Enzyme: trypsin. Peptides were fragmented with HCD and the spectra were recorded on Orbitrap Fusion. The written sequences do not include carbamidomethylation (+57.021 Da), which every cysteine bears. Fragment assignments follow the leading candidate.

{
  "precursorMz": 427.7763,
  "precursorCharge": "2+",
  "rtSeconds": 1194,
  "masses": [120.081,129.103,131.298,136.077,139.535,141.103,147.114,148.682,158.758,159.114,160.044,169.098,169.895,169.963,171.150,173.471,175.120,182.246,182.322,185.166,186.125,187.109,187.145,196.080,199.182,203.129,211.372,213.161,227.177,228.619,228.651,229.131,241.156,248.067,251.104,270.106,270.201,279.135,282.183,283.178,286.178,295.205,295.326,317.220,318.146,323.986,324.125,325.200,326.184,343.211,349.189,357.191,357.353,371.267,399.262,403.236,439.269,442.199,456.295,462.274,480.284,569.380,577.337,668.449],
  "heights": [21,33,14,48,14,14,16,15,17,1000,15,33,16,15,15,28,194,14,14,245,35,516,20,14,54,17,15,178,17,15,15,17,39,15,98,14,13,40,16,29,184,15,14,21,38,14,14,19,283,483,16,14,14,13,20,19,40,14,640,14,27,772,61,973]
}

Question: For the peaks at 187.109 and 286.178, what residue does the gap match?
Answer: The gap equals 99.069 and corresponds to valine (V), which has a residue mass of 99.068.

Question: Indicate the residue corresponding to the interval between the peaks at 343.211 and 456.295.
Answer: The peaks are 113.084 apart, matching leucine or isoleucine (L/I) with residue mass 113.084.

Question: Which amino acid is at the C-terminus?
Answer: That is arginine (R).

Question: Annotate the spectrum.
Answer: [(175.120, "y1 +R"), (343.211, "y3 +PA"), (456.295, "y4 +I"), (228.651, "y4^2"), (569.380, "y5 +I"), (668.449, "y6 +V"), (187.109, "b2 +SV"), (286.178, "b3 +V"), (399.262, "b4 +I"), (229.131, "y2-17"), (325.200, "y3-18"), (326.184, "y3-17"), (439.269, "y4-17"), (169.098, "b2-18"), (159.114, "a2"), (371.267, "a4"), (185.166, "int VI-28"), (199.182, "int II-28"), (213.161, "int VI"), (227.177, "int II"), (282.183, "int IPA")]

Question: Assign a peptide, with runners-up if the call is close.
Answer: SVVIIPAR (secure, 99%)

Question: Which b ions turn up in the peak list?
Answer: b2, b3 and b4.

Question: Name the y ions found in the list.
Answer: y1, y3, y4, y5 and y6.